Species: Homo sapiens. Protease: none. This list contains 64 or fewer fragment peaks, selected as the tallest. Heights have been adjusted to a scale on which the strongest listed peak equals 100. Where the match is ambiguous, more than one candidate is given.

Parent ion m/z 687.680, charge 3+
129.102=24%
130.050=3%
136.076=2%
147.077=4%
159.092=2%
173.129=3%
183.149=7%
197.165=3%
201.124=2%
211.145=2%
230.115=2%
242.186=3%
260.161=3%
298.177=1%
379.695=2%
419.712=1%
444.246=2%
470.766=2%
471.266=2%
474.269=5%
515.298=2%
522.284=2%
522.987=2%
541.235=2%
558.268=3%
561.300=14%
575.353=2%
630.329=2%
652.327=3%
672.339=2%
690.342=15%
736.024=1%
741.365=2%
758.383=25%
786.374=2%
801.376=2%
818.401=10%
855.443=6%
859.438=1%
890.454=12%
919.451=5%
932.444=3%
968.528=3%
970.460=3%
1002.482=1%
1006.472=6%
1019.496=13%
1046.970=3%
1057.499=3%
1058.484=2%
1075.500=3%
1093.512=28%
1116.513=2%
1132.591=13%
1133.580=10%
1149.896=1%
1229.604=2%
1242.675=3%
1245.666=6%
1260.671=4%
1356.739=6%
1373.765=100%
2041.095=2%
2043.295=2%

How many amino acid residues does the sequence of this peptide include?
Its length is 18 residues.

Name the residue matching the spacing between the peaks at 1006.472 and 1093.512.
A gap of 87.040 fits serine (S), residue mass 87.032.

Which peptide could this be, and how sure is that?
* SLKWDQPISSTQESGRLE (99%)

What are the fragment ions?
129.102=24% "unknown"
130.050=3% "y1-H2O"
136.076=2% "unknown"
147.077=4% "unknown"
159.092=2% "imm(W)"
173.129=3% "a2"
183.149=7% "unknown"
197.165=3% "unknown"
201.124=2% "b2"
211.145=2% "unknown"
230.115=2% "unknown"
242.186=3% "unknown"
260.161=3% "unknown"
298.177=1% "PIS internal"
379.695=2% "b6²⁺"
419.712=1% "b7-NH3²⁺"
444.246=2% "unknown"
470.766=2% "unknown"
471.266=2% "unknown"
474.269=5% "y4"
515.298=2% "b4"
522.284=2% "unknown"
522.987=2% "unknown"
541.235=2% "unknown"
558.268=3% "KWDQ internal"
561.300=14% "y5"
575.353=2% "unknown"
630.329=2% "b5"
652.327=3% "y12²⁺"
672.339=2% "y6-H2O"
690.342=15% "y6"
736.024=1% "unknown"
741.365=2% "b6-NH3"
758.383=25% "b6"
786.374=2% "unknown"
801.376=2% "y7-NH3"
818.401=10% "y7"
855.443=6% "b7"
859.438=1% "unknown"
890.454=12% "unknown"
919.451=5% "y8"
932.444=3% "unknown"
968.528=3% "b8"
970.460=3% "unknown"
1002.482=1% "unknown"
1006.472=6% "y9"
1019.496=13% "unknown"
1046.970=3% "unknown"
1057.499=3% "unknown"
1058.484=2% "unknown"
1075.500=3% "y10-H2O"
1093.512=28% "y10"
1116.513=2% "unknown"
1132.591=13% "unknown"
1133.580=10% "unknown"
1149.896=1% "unknown"
1229.604=2% "unknown"
1242.675=3% "unknown"
1245.666=6% "unknown"
1260.671=4% "unknown"
1356.739=6% "unknown"
1373.765=100% "unknown"
2041.095=2% "unknown"
2043.295=2% "unknown"
Probably co-isolated: KLLEGEESRISL, 2+, precursor 687.38. Ions: 242.186 = b2, 575.353 = y5, 890.454 = y8, 1019.496 = y9, 1132.591 = y10, 1242.675 = b11, 1245.666 = y11